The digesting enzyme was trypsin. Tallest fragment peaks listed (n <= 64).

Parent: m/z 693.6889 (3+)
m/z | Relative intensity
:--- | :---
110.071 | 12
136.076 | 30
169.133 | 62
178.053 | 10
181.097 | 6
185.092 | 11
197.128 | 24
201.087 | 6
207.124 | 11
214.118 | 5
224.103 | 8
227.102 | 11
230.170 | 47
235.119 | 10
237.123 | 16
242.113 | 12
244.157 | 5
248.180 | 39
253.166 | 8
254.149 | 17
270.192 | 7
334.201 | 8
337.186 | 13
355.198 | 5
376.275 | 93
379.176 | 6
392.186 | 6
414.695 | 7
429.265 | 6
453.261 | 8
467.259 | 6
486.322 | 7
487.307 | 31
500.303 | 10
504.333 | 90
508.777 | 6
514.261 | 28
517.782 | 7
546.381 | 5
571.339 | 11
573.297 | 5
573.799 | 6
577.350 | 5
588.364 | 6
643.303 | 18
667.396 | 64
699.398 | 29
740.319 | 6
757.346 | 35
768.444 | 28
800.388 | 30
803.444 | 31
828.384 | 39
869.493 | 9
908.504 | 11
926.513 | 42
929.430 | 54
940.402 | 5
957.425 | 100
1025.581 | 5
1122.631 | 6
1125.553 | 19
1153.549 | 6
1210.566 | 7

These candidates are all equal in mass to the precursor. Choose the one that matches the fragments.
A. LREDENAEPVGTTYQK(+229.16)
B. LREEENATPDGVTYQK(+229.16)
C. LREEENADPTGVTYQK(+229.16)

The answer is A, LREDENAEPVGTTYQK(+229.16). Count the b and y ions that match: 19 for A, 6 for B and 9 for C.

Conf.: 0.99
Fragment assignments: {"imm(Y)": 136.076, "internal PV-28": 169.133, "internal PV": 197.128, "internal AE": 201.087, "internal EP": 227.102, "intact tag": 230.170, "y2-17^2": 244.157, "b2-17": 253.166, "internal PVG": 254.149, "b2": 270.192, "y3^2": 334.201, "internal PVGT": 355.198, "y1": 376.275, "b6^2": 379.176, "b7^2": 414.695, "y2-18": 486.322, "y2-17": 487.307, "y2": 504.333, "b4": 514.261, "b5": 643.303, "y3": 667.396, "b6-17": 740.319, "b6": 757.346, "y4": 768.444, "a7": 800.388, "b7": 828.384, "y5": 869.493, "y6-18": 908.504, "y6": 926.513, "a8": 929.430, "b8-17": 940.402, "b8": 957.425, "y7": 1025.581, "y8": 1122.631, "a10": 1125.553, "b10": 1153.549, "b11": 1210.566}